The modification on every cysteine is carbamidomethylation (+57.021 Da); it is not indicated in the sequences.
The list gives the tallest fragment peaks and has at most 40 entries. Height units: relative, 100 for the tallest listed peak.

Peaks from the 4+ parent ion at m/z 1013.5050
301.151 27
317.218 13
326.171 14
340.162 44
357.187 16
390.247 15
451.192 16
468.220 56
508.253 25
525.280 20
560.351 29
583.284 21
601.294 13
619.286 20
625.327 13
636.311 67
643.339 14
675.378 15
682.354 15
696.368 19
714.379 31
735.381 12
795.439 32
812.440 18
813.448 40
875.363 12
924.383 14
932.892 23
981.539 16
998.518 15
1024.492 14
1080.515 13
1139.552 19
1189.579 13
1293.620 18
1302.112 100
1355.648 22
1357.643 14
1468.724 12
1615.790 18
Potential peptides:
1) LSAAATQAVPAPNQQPEVFCNQIFINNEWHDAVSRK | 90%
Mods: only the fixed ones
Elemental formula: C178H272N52O55S
Mass error: +2.5 ppm
Bond coverage: 14 of 35
Protein: Aldehyde dehydrogenase, mitochondrial (ALDH2, P05091)
Taxon: Homo sapiens
Measured neutral mass: 4049.991 Da
Order not fixed by the main ion series: L1-Q7, P10-A11, P12-Q15, P16-V18, F19-I23, N26-E28, A32-V33, S34-K36
Ion assignments: internal-ATQ = 301.151; internal-PEV = 326.171; internal-PNQ = 340.162; y3 = 390.247; internal-PNQQ = 468.220; internal-PAPNQ = 508.253; y5 = 560.351; b7-H2O = 625.327; internal-PAPNQQ = 636.311; b7 = 643.339; y6 = 675.378; b8-H2O = 696.368; b8 = 714.379; b9-H2O = 795.439; y7 = 812.440; b9 = 813.448; b11 = 981.539; y8 = 998.518; y18^2 = 1139.552; y21-NH3^2 = 1293.620; y21^2 = 1302.112; y11 = 1355.648; y22-NH3^2 = 1357.643; y12 = 1468.724; y13 = 1615.790

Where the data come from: Sample source (organism): Homo sapiens. Experimental condition: material: cell line; strain: OVSAHO. How were the ions fragmented? By HCD.